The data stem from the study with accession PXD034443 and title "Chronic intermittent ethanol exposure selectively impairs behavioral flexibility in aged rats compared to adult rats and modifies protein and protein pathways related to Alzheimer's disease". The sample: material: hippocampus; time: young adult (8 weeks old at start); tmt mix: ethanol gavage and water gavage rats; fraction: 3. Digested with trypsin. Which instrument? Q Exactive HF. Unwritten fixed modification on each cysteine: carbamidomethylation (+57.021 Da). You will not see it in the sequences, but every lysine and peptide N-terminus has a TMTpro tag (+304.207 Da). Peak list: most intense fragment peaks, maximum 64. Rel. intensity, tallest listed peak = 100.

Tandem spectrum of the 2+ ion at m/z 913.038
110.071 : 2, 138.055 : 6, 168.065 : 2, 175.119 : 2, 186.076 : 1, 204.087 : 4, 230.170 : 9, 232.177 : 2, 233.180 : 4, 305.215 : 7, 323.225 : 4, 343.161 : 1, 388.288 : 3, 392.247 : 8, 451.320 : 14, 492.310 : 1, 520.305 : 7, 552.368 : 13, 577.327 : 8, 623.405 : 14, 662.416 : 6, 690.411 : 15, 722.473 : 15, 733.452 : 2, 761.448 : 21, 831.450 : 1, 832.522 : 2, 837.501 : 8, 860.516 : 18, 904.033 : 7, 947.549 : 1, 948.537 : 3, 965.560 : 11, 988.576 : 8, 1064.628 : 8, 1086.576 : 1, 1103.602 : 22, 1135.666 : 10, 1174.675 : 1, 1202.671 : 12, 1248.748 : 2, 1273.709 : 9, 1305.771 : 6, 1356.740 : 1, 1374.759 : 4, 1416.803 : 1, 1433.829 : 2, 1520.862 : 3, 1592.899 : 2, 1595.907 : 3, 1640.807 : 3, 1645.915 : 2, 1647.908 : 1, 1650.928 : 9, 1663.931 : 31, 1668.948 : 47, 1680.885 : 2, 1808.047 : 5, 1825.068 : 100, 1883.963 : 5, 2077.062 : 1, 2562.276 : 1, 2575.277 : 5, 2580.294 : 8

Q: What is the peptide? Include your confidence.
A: SQGLAVQDVATK (0.99)

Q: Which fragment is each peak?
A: 1825.068 [parent] | 1103.602 [b8] | 761.448 [b5] | 860.516 [b6] | 690.411 [b4] | 722.473 [y4] | 451.320 [y1] | 623.405 [y3] | 552.368 [y2] | 1202.671 [b9] | 965.560 [y6] | 1135.666 [y8] | 1273.709 [b10] | 1064.628 [y7] | 988.576 [b7] | 392.247 [b1] | 577.327 [b3] | 837.501 [y5] | 305.215 [tag ion] | 520.305 [b2] | 904.033 [parent-18^2] | 662.416 [a4] | 1305.771 [y10] | 1374.759 [b11] | 948.537 [y6-17] | 1433.829 [y11] | 733.452 [a5] | 832.522 [a6] | 1248.748 [y9] | 1356.740 [b11-18] | 1174.675 [a9] | 1416.803 [y11-17] | 1086.576 [b8-17] | 492.310 [a2] | 343.161 [int(VQD)] | 947.549 [y6-18]

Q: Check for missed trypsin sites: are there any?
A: Zero.

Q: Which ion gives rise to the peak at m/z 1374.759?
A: What appears at m/z 1374.759 is b11, namely the first 11 residues (SQGLAVQDVAT), charge 1+.

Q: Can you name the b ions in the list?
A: b1, b2, b3, b4, b5, b6, b7, b8, b9, b10 and b11.